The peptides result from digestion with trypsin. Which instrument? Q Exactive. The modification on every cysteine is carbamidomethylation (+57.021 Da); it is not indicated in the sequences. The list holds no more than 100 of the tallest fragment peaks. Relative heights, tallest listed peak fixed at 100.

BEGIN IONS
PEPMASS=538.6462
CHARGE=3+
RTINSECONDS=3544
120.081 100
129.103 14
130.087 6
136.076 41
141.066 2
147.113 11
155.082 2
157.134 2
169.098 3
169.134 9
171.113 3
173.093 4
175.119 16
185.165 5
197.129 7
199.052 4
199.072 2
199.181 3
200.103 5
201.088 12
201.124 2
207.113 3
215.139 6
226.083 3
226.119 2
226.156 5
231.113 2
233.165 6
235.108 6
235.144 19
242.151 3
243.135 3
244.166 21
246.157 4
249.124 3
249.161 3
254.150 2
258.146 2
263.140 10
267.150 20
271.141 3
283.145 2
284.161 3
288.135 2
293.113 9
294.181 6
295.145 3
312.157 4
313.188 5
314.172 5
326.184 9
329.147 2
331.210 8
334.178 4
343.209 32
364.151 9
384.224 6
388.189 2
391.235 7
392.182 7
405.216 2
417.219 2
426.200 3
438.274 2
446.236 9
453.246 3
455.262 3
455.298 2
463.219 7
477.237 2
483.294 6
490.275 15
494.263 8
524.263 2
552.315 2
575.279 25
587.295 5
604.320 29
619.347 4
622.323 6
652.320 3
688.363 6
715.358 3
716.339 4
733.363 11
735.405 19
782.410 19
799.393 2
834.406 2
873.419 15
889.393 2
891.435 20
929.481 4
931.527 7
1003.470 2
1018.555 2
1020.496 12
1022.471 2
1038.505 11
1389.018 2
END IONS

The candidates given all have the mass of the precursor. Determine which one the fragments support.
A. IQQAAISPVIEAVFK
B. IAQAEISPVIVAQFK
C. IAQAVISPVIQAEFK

Candidate C. Matched b and y ion counts: 4 for A, 4 for B and 10 for C.

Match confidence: 99%
Marked peaks: 147.113 [y1], 294.181 [y2], 494.263 [y4], 622.323 [y5], 735.405 [y6], 931.527 [y8], 1018.555 [y9], 313.188 [b3], 384.224 [b4], 483.294 [b5], 129.103 [y1-H2O], 130.087 [y1-NH3], 405.216 [y3-H2O], 477.237 [y4-NH3], 157.134 [a2], 455.298 [a5], 271.141 [int. AQA], 284.161 [int. SPV], 329.147 [int. QAE], 438.274 [int. PVIQ], 120.081 [immonium F]
Another precursor seems to contribute: VYAEIFGTENFPAR, 3+, precursor 538.60. Ions: 175.119 [y1], 246.157 [y2], 263.140 [b2], 334.178 [b3], 343.209 [y3], 463.219 [b4], 490.275 [y4], 604.320 [y5], 733.363 [y6], 891.435 [y8], 1038.505 [y9]